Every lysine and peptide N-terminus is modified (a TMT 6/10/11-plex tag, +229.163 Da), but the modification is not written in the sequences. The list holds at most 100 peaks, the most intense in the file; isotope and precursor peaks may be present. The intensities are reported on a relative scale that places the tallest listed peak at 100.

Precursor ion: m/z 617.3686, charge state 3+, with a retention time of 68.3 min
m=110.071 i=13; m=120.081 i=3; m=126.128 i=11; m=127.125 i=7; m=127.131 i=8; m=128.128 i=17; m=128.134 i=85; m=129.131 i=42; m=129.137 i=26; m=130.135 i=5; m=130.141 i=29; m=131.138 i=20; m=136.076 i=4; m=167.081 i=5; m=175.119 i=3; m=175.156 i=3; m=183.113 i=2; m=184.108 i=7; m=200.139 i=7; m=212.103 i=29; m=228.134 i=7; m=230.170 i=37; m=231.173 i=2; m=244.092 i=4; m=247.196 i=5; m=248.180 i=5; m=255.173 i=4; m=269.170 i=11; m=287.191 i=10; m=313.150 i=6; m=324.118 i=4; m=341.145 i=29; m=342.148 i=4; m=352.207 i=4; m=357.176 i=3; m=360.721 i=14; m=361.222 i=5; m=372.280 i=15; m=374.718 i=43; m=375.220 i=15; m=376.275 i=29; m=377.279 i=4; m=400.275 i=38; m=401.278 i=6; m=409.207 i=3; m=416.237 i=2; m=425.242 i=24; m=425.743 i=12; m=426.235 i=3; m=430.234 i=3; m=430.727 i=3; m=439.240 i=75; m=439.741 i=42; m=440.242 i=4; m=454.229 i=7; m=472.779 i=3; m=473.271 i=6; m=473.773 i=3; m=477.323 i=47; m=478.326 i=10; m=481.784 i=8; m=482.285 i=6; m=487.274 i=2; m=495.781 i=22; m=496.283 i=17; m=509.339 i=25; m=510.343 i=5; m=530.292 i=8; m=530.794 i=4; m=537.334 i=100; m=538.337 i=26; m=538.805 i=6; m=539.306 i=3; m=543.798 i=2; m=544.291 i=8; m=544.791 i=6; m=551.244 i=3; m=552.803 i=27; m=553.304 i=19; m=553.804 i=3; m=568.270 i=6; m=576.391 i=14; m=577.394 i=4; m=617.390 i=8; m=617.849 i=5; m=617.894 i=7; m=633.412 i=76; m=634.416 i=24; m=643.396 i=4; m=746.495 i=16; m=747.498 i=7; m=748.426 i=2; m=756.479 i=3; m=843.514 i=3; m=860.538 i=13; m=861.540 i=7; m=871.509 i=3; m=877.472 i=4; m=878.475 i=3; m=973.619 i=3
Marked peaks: 376.275: y1, 477.323: y2, 576.391: y3, 633.412: y4, 746.495: y5, 860.538: y6, 973.619: y7, 287.191: b1, 400.275: b2, 537.334: b3, 269.170: b3++, 748.426: b5, 374.718: b5++, 877.472: b6, 439.240: b6++, 495.781: b7++, 552.803: b8++, 843.514: y6-NH3, 430.234: b6-H2O++, 430.727: b6-NH3++, 543.798: b8-H2O++, 544.291: b8-NH3++, 372.280: a2, 509.339: a3, 184.108: int(PN-CO), 200.139: int(LN-CO), 212.103: int(PN), 228.134: int(LN), 244.092: int(NE), 341.145: int(PNE), 357.176: int(NEL), 454.229: int(PNEL), 568.270: int(PNELN), 110.071: H immonium, 230.170: whole tag, 126.128: reporter, 127.125: reporter, 127.131: reporter, 128.128: reporter, 128.134: reporter, 129.131: reporter, 129.137: reporter, 130.135: reporter, 130.141: reporter, 131.138: reporter, 231.173: whole tag isotope, 342.148: int(PNE) isotope, 375.220: b5++ isotope, 377.279: y1 isotope, 401.278: b2 isotope, 439.741: b6++ isotope, 440.242: b6++ 2nd isotope, 478.326: y2 isotope, 496.283: b7++ isotope, 510.343: a3 isotope, 538.337: b3 isotope, 544.791: b8-NH3++ isotope, 553.304: b8++ isotope, 553.804: b8++ 2nd isotope, 577.394: y3 isotope, 634.416: y4 isotope, 747.498: y5 isotope, 861.540: y6 isotope, 878.475: b6 isotope
Putative peptide: GIHPNELNIGVTK (99%)
Chemical formula: C77[13C]8H142N20[15N]2O23 | Monoisotopic mass: 1849.0827 Da | From protein: choline-phosphate cytidylyltransferase (CTP, Q9BMP5) | Residues: 257-269 | Protein's organism: Plasmodium falciparum | Order not shown by the fragments: P4-N5

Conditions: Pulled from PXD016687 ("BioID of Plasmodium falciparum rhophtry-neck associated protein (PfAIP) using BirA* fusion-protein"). The origin of the sample is Plasmodium falciparum. The study characterises the rhoptry protein ARO and its interacting protein AIP in Plasmodium falciparum and their role in red blood cell invasion. Proximity biotinylation (DiQ-BioID) was used: parasites expressing PfAIP-2xFKBP-GFP and a mCherry-FRB-BirA* ligase were split into rapalog-treated and untreated cultures, biotinylated proteins were enriched and compared by TMT labelling. Conditions of this sample: material: schizont-infected erythrocytes; genotype: PfAIP-2xFKBP-GFP with mCherry-FRB-BirA* ligase; extract: streptavidin enrichment of biotinylated proteins; method: TMT labelling, nanoLC-MS/MS Q Exactive Plus, positive DDA; mixed samples: rapalog-treated and untreated. For digestion, trypsin was used.